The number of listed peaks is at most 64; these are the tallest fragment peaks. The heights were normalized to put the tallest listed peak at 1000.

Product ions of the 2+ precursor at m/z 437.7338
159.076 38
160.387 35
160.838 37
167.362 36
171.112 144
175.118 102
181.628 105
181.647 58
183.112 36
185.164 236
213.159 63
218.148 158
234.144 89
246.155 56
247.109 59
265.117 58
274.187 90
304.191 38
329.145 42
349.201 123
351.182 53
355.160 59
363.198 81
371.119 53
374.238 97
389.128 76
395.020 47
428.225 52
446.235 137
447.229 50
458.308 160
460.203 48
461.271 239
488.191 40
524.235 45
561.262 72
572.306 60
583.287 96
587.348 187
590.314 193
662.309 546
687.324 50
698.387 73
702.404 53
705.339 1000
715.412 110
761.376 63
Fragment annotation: 175.12 (y1) | 185.16 (a2) | 213.16 (b2) | 246.16 (y2) | 428.23 (y4-H2O) | 446.24 (y4) | 561.26 (y5) | 662.31 (y6) | 761.38 (y7)
Suggested sequence: LVTDEAAR
Certainty: 0.99
PTMs: none; Chemical formula: C36H63N11O14; Calculated monoisotopic mass: 873.4556 Da; Precursor error: -2.9 ppm; Backbone bonds with an ion: 6 of 7; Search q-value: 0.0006; Source protein: RNA polymerase I termination factor (NSI1, Q12457); Location: 485-492; Taxon: Saccharomyces cerevisiae

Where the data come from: organism=Saccharomyces cerevisiae. Vacuole isolation from stationary-phase cells; digestion with the Preomics iST kit; label-free DDA on an Orbitrap Eclipse with FAIMS (-45/-65 V); Proteome Discoverer search against UniProt yeast, 1% FDR. Sample details: strain: BY4741; material: isolated vacuoles; genotype: vps35 deletion; time: stationary phase. Digestion enzyme: trypsin. Instrument used: Orbitrap Eclipse. Fragmentation used: HCD.